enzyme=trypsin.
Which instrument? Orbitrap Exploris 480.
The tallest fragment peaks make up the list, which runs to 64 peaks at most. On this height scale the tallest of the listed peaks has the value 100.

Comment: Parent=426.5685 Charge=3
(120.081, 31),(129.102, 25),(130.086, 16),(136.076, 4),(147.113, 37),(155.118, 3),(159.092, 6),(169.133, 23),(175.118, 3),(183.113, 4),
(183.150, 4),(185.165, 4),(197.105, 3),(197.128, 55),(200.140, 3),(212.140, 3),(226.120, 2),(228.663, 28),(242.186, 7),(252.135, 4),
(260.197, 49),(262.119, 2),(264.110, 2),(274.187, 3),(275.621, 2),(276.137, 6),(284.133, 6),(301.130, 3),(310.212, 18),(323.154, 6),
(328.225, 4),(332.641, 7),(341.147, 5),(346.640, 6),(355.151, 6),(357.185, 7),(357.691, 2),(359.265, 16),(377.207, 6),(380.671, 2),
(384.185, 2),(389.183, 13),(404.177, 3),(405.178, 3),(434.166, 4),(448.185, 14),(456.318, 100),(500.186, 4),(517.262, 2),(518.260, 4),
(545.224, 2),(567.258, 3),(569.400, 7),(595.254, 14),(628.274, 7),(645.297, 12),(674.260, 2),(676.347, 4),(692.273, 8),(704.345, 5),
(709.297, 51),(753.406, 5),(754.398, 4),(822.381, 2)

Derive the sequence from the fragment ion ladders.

With a charge of 3+, the precursor at m/z 426.5685 amounts to 1276.684 Da as a neutral molecule.

In the y series, reading runs from the C-terminus and begins at water plus a proton (19.018):
y1 147.113: +128.095 = K
y2 260.197: +113.084 = L/I
y3 359.265: +99.068 = V
y4 456.318: +97.053 = P
y5 569.400: +113.082 = L/I
MH+ minus the last y ion: 708.29 = unidentified residues

b ions, from the N-terminus, starting at a proton (1.007):
b2 276.137: +275.130 = a gap consistent with F + Q, or K + M(+15.99)
b4 448.185: +172.048 = a gap consistent with D + G
b5 595.254: +147.069 = F
b6 709.297: +114.043 = N
b7 822.381: +113.084 = L/I

Together the steps give (275.130 Da)(172.048 Da)FNLPVLK, with each open stretch written as its mass. Any L could be I.

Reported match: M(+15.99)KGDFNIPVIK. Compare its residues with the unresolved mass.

275.130 Da is M(+15.99)K, whose residues add up to 275.130.
172.048 Da is GD, whose residues add up to 172.048.
Peptide mass: 1276.685 Da (calculated).

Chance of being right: 99%
Annotation: 147.113 (y1), 260.197 (y2), 359.265 (y3), 456.318 (y4), 228.663 (y4^2), 569.400 (y5), 276.137 (b2), 448.185 (b4), 595.254 (b5), 709.297 (b6), 355.151 (b6^2), 822.381 (b7), 129.102 (y1-18), 130.086 (y1-17), 242.186 (y2-18), 212.140 (b2-64), 384.185 (b4-64), 645.297 (b6-64), 692.273 (b6-17), 346.640 (b6-17^2), 567.258 (a5), 169.133 (int PV-28), 197.128 (int PV), 262.119 (int FN), 310.212 (int IPV), 434.166 (int GDFN), 120.081 (immonium F)